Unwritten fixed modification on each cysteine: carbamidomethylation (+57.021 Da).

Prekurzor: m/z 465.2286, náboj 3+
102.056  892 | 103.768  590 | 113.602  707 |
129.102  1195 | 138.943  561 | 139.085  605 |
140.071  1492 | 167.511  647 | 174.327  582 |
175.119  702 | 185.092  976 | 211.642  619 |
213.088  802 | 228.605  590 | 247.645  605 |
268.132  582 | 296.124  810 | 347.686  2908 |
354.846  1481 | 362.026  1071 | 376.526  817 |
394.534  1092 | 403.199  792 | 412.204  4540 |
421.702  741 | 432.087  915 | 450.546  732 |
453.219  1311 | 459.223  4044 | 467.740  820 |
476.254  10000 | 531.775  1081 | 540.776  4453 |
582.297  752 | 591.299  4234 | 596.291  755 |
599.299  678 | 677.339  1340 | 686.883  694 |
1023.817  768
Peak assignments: y1 175.119 | y3++ 247.645 | y5++ 347.686 | y6++ 412.204 | y7++ 476.254 | y8++ 540.776 | y9++ 591.299 | y9+++ 394.534 | b2 213.088 | y5-NH3 677.339 | y6-H2O++ 403.199 | y7-NH3++ 467.740 | y8-H2O++ 531.775 | y9-H2O++ 582.297 | b3-H2O 296.124 | a2 185.092 | prec-H2O+++ 459.223 | Imm-E 102.056
Rank 1: [Gln->pyro-Glu]-QTTEKEAERYR, very strong, 99%
Matched intensity: 69%; Bonds covered: 7 of 10; Precursor neutral mass: 1392.664 Da; Residues the ladder does not order: Q1-T2, A7-E8, R9-Y10

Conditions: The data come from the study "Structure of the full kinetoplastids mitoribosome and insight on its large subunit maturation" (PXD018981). Species in the dataset: Leishmania tarentolae and Trypanosoma cruzi cruzi. The digesting enzyme was trypsin. Note that the instrument was Q Exactive.